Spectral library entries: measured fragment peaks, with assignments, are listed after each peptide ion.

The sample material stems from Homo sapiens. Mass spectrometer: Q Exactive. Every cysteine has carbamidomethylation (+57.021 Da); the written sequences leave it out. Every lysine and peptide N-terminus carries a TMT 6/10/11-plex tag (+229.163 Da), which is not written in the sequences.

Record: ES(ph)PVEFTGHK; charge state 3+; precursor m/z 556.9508
101.071 / 12
102.055 / 11 [immonium E]
110.072 / 47 [immonium H]
112.087 / 6
115.087 / 6
120.081 / 64 [immonium F]
136.076 / 6
139.087 / 5
156.077 / 5
157.134 / 10
167.082 / 10
167.093 / 6 [internal GH-CO]
169.061 / 5
169.134 / 11
172.072 / 6
173.150 / 7
175.119 / 22
176.160 / 7
185.129 / 7
186.087 / 11
195.088 / 6 [internal GH]
199.108 / 6
200.103 / 5
207.403 / 18
216.051 / 16
227.066 / 6
230.170 / 90 [whole tag]
231.113 / 8 [internal FT-H2O]
247.197 / 7
248.181 / 21
249.123 / 5 [internal FT]
249.150 / 9
250.118 / 11
252.098 / 7
254.078 / 11
257.171 / 9 [y2++]
272.088 / 8
273.212 / 7
284.088 / 6
285.682 / 5 [y3++]
298.684 / 11
300.155 / 6
301.244 / 16
301.688 / 5
329.239 / 10
331.217 / 5 [a1]
336.201 / 7
359.213 / 7 [b1]
376.276 / 100 [y1]
400.236 / 6
428.235 / 34 [b2-H3PO4]
446.245 / 6
487.308 / 6
505.319 / 12
513.336 / 14 [y2]
525.289 / 5 [b3-H3PO4]
526.211 / 5 [b2]
570.356 / 27 [y3]
602.372 / 24
671.400 / 14 [y4]
753.400 / 9 [b5-H3PO4]
771.406 / 5
782.425 / 5
851.379 / 7 [b5]
Estimated confidence: 0.99

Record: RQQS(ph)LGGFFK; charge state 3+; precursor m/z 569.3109
101.071 / 11 [immonium Q]
102.055 / 4
110.072 / 9
120.081 / 100 [immonium F]
136.076 / 11
141.102 / 4
155.118 / 6
173.150 / 7
175.119 / 12
175.156 / 4
176.159 / 6
177.102 / 11
188.159 / 6
193.639 / 5 [b1++]
219.147 / 4
222.157 / 7
226.118 / 3
230.170 / 80 [whole tag]
243.671 / 9
247.197 / 4
248.181 / 12
257.668 / 9 [b2++]
267.149 / 5
296.124 / 4
307.700 / 10
315.259 / 4
321.698 / 7 [b3++]
343.254 / 17
344.249 / 10
356.208 / 36 [b4-H3PO4++]
366.217 / 4
368.228 / 5
375.273 / 5
376.276 / 97 [y1]
381.726 / 5
386.272 / 12 [b1]
390.239 / 10
398.753 / 9
412.750 / 8 [b5-H3PO4++]
428.344 / 5
441.262 / 5 [b6-H3PO4++]
456.338 / 43
469.772 / 6 [b7-H3PO4++]
473.329 / 12
489.361 / 5
497.302 / 9 [b2-NH3]
514.330 / 6 [b2]
523.344 / 63 [y2]
529.309 / 6
536.652 / 19 [prec-H3PO4+++]
542.655 / 7
551.331 / 4
625.362 / 8 [b3-NH3]
642.388 / 4 [b3]
670.413 / 11 [y3]
694.383 / 10
725.412 / 5
725.912 / 7
727.429 / 19 [y4]
727.918 / 5
784.455 / 34 [y5]
897.537 / 8 [y6]
921.510 / 3
938.535 / 4 [b7-H3PO4]
Estimated confidence: 0.99